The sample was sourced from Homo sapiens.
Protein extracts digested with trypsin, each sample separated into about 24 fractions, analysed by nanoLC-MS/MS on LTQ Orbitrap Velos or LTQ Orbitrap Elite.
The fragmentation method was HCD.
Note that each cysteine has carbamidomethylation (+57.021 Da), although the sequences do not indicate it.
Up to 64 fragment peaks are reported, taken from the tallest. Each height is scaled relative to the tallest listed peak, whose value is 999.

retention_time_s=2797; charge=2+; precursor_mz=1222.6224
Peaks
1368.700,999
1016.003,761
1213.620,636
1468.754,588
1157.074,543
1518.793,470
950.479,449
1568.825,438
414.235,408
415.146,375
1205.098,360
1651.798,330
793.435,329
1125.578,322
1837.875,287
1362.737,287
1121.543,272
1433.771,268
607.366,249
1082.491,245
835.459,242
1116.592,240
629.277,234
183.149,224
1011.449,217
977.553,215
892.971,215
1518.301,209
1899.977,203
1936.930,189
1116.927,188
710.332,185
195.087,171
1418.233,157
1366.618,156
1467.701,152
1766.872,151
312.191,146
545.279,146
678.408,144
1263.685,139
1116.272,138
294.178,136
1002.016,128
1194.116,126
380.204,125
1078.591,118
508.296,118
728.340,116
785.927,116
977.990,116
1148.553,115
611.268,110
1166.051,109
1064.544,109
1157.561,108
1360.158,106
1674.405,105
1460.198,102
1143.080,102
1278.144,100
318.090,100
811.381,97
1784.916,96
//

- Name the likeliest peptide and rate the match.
  GHGKKVADALTNAVAHVDDMPNAL [99%]

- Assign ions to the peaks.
  m/z 414.235: y4
m/z 545.279: y5
m/z 1011.449: y9
m/z 1082.491: y10
m/z 1366.618: y13
m/z 1467.701: y14
m/z 1651.798: y16
m/z 1766.872: y17
m/z 1837.875: y18
m/z 1936.930: y19
m/z 1125.578: y22^2
m/z 1194.116: y23^2
m/z 195.087: b2
m/z 380.204: b4
m/z 508.296: b5
m/z 607.366: b6
m/z 678.408: b7
m/z 793.435: b8
m/z 977.553: b10
m/z 1078.591: b11
m/z 1263.685: b13
m/z 1362.737: b14
m/z 1433.771: b15
m/z 785.927: b16^2
m/z 835.459: b17^2
m/z 1784.916: b18
m/z 892.971: b18^2
m/z 1899.977: b19
m/z 950.479: b19^2
m/z 1016.003: b20^2
m/z 1064.544: b21^2
m/z 1121.543: b22^2
m/z 1157.074: b23^2
m/z 1116.592: y22-18^2
m/z 1148.553: b23-17^2
m/z 1213.620: precursor-18^2

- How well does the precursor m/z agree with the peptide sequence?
  Referenced to the computed m/z of 1222.6212, the error is +1.0 ppm.

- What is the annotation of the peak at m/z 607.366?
  The identity of the m/z 607.366 peak is b6: the first 6 residues (GHGKKV), charge 1+.